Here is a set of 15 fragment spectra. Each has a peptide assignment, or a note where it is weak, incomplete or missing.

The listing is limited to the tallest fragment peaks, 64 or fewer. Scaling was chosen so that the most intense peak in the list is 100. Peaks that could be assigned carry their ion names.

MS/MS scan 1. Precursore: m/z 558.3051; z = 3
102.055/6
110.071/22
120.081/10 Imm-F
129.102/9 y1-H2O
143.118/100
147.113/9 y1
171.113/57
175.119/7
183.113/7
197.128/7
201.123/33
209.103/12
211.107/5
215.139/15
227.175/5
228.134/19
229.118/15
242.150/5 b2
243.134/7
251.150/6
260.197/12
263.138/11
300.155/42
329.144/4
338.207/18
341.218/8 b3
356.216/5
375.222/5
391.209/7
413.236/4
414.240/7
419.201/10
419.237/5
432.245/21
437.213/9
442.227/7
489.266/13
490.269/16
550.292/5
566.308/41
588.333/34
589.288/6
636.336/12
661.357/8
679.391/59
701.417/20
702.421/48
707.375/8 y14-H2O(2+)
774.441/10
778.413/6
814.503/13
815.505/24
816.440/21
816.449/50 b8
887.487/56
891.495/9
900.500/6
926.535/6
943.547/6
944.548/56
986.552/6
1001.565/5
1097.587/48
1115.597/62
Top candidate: IQVFSLGAN[Deamidated]GDGPLRK
Est. probability: 0.20
Next best: HEGLITFGDKSRVGR at M+1 (0.10); something else (0.70)

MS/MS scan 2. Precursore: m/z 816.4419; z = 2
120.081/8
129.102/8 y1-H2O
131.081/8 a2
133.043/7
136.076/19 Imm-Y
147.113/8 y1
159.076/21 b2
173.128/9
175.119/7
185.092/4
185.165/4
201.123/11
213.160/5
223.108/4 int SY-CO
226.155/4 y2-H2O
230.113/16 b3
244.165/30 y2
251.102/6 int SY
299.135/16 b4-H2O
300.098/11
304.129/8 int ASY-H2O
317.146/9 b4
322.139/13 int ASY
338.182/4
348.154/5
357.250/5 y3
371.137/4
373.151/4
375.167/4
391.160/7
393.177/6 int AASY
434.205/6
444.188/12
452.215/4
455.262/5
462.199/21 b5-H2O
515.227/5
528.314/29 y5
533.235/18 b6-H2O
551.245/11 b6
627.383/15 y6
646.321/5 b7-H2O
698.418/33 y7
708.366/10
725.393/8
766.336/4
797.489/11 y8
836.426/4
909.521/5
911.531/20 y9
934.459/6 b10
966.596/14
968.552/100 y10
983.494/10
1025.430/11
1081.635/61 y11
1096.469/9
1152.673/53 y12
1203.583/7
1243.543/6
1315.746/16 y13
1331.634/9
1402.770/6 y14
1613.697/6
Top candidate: SAASYALGNVAVGNLPK
Est. probability: 0.75
Next best: something else (0.25)

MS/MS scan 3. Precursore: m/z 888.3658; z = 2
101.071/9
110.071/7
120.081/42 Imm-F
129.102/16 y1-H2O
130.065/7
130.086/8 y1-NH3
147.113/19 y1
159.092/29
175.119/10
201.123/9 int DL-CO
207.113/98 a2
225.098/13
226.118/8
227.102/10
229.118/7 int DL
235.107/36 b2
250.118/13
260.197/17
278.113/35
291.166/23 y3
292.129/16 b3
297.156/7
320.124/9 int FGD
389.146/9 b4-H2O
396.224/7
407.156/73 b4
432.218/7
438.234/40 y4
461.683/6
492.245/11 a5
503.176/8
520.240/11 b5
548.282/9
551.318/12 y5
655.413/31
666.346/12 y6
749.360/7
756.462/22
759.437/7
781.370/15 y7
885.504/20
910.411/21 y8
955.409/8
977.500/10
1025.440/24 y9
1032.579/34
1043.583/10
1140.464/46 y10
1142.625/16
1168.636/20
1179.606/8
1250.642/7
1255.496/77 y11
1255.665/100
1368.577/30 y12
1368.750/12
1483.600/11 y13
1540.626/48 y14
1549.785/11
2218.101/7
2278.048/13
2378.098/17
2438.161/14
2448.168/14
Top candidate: SFGDLDDDEDDIFGSK at M+1
Est. probability: 0.99

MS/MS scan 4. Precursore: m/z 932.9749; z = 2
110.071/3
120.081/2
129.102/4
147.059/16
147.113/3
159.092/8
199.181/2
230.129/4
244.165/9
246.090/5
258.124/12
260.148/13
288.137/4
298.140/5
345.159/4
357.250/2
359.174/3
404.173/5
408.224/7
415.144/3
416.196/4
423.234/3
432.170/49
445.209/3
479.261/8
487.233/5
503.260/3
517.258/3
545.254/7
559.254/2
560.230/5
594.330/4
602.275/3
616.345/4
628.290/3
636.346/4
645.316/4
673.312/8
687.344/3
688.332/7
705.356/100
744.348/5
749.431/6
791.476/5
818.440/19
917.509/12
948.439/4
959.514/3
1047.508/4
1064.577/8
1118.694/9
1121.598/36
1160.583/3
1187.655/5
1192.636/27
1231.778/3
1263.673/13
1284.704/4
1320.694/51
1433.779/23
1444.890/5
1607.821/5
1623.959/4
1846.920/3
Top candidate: unidentified

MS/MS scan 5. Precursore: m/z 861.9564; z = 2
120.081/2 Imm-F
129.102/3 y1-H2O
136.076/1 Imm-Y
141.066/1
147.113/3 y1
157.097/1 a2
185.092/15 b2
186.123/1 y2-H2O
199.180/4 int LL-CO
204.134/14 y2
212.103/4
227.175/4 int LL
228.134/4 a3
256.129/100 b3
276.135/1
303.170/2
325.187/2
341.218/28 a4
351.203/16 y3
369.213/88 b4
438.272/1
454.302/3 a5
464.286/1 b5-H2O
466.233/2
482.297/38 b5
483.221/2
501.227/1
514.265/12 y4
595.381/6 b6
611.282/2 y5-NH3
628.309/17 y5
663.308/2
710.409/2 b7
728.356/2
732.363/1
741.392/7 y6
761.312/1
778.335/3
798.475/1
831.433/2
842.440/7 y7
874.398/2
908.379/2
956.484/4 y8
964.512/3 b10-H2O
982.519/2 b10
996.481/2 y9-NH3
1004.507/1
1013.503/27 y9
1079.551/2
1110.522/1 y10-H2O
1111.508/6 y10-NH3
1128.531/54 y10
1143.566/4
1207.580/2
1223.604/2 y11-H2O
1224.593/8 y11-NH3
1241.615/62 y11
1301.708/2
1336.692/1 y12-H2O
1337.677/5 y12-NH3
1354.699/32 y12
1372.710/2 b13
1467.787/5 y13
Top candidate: [Delta:H(2)C(2)]-TGALLLDGNTLNYFGK
Est. probability: 0.85
Next best: something else (0.15)

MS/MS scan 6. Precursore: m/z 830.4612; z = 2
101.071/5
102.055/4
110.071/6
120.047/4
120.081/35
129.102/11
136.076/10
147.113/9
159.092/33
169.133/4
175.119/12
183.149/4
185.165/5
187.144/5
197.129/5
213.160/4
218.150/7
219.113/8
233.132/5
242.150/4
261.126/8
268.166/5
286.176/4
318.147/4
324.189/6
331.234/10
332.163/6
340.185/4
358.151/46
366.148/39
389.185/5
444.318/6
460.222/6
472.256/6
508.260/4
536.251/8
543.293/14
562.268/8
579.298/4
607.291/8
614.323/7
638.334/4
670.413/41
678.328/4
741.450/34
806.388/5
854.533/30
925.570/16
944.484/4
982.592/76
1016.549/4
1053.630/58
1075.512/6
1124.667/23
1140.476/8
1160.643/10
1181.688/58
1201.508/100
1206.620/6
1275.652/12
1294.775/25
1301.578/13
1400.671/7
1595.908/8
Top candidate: no confident match

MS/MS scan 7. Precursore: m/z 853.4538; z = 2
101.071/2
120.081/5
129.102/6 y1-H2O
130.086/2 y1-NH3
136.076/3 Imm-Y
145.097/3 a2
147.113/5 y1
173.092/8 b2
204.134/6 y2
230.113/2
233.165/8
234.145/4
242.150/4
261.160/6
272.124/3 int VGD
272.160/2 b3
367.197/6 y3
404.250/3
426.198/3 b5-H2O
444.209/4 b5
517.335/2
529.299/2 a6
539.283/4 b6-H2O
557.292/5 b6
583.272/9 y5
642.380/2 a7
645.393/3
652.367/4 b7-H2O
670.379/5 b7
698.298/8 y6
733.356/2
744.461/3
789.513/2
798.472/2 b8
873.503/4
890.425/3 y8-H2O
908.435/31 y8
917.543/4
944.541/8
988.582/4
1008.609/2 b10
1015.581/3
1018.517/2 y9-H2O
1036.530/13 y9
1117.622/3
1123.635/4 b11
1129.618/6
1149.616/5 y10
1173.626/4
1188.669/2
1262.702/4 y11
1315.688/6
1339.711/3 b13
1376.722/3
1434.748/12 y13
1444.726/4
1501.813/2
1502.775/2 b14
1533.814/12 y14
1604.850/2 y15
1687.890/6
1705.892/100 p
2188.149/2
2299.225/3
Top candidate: TAVGDLLKPLN[Deamidated]SEYGK
Est. probability: 0.99

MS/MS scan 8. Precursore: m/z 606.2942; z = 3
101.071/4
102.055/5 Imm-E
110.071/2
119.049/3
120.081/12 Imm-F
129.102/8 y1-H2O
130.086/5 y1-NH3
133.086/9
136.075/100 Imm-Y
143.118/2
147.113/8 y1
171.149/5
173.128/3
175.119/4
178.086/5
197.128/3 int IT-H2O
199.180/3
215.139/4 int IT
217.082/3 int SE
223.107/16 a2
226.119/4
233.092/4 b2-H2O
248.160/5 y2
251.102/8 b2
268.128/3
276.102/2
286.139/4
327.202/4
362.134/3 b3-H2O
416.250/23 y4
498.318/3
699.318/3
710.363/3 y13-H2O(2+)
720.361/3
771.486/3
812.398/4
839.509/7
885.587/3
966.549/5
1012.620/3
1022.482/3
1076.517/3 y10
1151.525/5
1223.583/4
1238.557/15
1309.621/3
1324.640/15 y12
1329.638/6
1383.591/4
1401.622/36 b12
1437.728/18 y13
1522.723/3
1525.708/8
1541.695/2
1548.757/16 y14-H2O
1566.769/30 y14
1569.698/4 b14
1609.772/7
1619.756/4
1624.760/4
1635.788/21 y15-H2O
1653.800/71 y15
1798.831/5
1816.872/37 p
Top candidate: YSEITFPILSPDPATK + a calcium ion in place of two protons (+37.947 Da) (site open)
Est. probability: 0.90

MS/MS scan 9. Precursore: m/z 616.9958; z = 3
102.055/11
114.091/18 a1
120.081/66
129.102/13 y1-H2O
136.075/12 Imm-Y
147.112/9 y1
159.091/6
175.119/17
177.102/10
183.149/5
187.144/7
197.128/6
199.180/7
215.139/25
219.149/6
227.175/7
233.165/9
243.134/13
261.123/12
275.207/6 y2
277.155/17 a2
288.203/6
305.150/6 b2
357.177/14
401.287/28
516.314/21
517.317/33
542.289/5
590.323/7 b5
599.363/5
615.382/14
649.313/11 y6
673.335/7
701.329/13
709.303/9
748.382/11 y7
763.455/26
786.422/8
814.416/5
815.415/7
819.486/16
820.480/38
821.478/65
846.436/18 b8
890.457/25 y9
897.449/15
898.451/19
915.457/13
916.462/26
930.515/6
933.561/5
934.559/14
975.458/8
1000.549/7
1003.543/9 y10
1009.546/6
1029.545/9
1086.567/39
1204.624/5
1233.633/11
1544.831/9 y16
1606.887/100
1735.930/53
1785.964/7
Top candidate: [Acetyl]-VYTAIANALAAVGDSDKK
Est. probability: 0.40
Next best: something else (0.60)

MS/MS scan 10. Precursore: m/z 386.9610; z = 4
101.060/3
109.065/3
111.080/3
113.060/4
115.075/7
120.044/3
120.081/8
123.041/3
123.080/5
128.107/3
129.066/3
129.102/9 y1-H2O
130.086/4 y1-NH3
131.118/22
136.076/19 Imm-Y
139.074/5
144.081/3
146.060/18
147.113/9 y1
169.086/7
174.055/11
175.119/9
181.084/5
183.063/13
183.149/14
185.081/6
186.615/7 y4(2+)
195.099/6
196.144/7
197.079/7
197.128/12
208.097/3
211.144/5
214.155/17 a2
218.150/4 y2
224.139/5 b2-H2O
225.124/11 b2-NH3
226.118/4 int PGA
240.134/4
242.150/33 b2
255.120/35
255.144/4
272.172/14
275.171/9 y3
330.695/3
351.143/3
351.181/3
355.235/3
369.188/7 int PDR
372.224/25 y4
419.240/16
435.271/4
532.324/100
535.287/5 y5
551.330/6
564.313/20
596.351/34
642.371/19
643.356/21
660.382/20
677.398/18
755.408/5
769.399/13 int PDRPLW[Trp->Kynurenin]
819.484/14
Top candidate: QIPDRPLW[Trp->Kynurenin]YPGAK
Est. probability: 0.80
Next best: something else (0.20)

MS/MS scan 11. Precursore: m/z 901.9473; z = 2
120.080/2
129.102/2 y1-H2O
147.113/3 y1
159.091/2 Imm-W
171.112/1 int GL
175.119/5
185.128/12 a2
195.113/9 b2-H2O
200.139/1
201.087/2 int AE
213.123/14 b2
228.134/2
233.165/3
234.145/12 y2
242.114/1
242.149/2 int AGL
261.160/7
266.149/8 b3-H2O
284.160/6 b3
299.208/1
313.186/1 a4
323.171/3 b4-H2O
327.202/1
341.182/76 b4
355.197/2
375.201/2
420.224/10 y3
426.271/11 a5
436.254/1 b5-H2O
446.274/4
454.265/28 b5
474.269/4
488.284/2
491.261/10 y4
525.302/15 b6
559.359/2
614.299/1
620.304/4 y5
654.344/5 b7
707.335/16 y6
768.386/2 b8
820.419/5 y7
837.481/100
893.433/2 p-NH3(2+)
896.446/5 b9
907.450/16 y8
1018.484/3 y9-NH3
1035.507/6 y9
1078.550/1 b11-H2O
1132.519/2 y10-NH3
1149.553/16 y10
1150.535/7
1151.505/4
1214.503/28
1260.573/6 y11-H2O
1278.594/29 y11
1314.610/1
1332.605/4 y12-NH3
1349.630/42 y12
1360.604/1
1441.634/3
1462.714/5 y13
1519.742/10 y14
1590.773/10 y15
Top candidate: [Delta:H(2)C(2)]-VSAGLAENQSLSEAWSK
Est. probability: 0.80
Next best: something else (0.20)

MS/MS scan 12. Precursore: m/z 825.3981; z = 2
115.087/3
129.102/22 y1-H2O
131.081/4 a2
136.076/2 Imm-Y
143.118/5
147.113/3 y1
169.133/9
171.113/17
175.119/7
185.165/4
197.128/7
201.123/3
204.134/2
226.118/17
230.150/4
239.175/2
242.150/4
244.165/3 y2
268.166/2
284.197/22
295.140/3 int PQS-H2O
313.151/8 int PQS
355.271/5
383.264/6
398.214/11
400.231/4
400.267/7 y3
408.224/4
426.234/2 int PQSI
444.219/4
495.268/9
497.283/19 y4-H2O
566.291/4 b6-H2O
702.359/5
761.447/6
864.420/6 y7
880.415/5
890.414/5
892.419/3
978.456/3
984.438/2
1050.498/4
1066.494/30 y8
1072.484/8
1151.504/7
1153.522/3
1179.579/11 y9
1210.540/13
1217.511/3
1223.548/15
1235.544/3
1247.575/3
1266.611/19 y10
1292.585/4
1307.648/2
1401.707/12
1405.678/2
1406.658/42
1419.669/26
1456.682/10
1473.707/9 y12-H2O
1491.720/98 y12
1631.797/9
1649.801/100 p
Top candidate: SAPQSIW[Oxidation]YGEDRPK
Est. probability: 0.70
Next best: something else (0.30)

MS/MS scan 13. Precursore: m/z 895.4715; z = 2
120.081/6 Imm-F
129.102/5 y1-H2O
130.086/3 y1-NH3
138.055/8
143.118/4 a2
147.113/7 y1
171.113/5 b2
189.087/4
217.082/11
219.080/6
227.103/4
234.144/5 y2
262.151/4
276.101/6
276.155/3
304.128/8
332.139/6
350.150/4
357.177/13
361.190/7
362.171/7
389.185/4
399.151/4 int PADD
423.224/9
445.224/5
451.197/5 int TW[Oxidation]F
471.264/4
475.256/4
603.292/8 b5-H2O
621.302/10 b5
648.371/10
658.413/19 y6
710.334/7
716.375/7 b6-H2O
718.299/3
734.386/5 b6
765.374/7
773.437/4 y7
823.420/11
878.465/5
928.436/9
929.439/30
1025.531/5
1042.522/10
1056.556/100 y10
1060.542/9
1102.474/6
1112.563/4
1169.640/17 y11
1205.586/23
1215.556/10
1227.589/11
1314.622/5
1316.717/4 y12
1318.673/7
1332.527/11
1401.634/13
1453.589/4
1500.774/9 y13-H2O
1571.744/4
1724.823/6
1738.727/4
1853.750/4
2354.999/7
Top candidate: GLTW[Oxidation]FIPADDPTLISK
Est. probability: 0.75
Next best: something else (0.25)

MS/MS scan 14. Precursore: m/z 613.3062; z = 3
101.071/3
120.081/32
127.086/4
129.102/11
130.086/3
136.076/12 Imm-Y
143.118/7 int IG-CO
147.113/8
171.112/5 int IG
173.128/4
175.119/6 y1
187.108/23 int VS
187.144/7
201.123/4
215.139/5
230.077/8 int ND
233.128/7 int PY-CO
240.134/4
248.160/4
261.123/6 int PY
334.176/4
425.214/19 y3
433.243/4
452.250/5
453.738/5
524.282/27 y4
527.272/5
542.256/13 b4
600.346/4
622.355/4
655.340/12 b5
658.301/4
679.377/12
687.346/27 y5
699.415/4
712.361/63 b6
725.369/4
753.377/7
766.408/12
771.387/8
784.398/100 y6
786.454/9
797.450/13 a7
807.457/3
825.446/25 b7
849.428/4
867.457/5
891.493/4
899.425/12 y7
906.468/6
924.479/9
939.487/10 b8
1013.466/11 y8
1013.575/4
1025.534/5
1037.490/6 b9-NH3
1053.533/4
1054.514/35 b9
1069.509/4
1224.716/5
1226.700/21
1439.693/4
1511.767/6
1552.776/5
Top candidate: [Acetyl]-LRDDIGINDPYVSYR
Est. probability: 0.80
Next best: something else (0.20)

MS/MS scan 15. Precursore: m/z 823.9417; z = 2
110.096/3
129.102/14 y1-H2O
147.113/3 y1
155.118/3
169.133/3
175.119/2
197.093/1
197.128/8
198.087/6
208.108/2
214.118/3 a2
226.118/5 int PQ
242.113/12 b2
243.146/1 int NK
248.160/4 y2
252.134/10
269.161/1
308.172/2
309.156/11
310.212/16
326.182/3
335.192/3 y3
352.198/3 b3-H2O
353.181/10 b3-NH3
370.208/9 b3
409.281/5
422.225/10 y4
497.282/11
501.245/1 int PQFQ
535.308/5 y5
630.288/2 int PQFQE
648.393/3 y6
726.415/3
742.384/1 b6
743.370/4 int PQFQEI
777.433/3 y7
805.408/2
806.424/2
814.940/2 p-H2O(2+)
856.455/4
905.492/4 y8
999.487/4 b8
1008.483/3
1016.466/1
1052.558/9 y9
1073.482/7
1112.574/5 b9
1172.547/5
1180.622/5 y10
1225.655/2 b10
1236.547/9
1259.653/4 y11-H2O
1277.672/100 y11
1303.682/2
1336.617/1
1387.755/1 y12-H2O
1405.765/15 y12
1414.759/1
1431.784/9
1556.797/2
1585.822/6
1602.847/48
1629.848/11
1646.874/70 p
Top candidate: [Delta:H(2)C(2)]-TNKPQFQEIISSTK
Est. probability: 0.65
Next best: something else (0.35)

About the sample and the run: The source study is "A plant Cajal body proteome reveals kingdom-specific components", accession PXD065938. The specimen is from Nicotiana benthamiana. The proteins had been digested by trypsin. Fragment m/z values are singly charged equivalents where a charge could be assigned, and as recorded otherwise.